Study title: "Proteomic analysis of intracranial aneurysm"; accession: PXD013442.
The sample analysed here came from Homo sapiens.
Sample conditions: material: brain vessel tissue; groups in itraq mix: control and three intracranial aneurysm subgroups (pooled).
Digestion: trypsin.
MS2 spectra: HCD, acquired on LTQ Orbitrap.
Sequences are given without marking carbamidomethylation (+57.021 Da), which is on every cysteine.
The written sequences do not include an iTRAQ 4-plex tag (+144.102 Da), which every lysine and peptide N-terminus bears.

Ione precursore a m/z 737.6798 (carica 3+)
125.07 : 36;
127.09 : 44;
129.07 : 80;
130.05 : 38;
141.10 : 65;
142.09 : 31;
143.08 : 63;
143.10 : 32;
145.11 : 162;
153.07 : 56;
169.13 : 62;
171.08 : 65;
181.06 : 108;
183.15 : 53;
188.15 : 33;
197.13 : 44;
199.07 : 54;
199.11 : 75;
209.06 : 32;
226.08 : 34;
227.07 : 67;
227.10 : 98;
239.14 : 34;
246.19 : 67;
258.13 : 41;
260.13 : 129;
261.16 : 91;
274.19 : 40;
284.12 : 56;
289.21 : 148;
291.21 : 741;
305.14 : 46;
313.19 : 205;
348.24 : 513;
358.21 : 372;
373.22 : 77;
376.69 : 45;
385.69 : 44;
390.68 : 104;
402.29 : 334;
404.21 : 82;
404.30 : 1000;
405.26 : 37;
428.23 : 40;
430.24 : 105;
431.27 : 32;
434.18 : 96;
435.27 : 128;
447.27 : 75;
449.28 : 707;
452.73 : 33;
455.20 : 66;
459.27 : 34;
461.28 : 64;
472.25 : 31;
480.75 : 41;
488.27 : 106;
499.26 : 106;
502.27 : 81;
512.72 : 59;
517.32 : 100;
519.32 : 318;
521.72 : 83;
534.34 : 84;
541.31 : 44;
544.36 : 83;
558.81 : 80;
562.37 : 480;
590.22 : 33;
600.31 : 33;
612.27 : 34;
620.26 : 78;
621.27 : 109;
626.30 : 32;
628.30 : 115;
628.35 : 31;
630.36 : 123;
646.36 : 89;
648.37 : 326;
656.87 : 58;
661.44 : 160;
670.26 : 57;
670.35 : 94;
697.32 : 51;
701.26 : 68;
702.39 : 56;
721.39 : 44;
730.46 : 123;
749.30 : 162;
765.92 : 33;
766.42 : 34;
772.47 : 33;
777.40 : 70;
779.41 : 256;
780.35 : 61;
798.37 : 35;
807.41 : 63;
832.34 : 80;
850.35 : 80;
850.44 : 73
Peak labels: 291.21 [y1], 348.24 [y2], 449.28 [y3], 562.37 [y4], 661.44 [y5], 305.14 [b1], 434.18 [b2], 620.26 [b3], 749.30 [b4], 850.35 [b5], 274.19 [y1-NH3], 431.27 [y3-H2O], 544.36 [y4-H2O], 772.47 [y6-NH3], 832.34 [b5-H2O], 284.12 [int PEG], 701.26 [int PEGCEQ], 145.11 [whole tag]
Peptide candidates:
1. CEWETPEGCEQVLTGK - 99%
Modified residues: only the fixed ones
Error: -2.3 ppm
Matched intensity: 32%
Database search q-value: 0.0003
Species: Homo sapiens
Measured neutral mass: 2210.018 Da
Order not shown by the fragments: P6-Q11